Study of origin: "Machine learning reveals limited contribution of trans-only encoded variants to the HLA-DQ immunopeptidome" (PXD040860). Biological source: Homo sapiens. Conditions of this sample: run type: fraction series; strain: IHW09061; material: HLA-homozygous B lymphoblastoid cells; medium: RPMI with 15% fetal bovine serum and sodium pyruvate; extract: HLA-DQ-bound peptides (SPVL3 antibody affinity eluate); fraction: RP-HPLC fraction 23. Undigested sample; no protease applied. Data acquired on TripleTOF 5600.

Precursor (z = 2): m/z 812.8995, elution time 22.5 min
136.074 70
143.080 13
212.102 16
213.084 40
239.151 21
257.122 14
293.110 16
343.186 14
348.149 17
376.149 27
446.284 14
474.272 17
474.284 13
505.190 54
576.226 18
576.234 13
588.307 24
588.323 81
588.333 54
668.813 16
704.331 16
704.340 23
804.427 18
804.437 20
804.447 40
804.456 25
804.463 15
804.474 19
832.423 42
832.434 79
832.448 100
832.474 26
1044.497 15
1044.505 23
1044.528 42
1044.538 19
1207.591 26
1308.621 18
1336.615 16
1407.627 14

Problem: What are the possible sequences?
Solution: RAFVNPFPDYEAAAG
Confidence in the match: near certain, 99%

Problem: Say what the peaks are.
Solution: 832.448 -> b7; 588.323 -> b5; 136.074 -> Imm-Y; 505.190 -> PDYE internal; 1044.528 -> b9; 376.149 -> PDY internal; 1207.591 -> b10; 804.456 -> a7; 704.340 -> b12++; 668.813 -> b11++; 576.234 -> PDYEA internal; 474.284 -> b4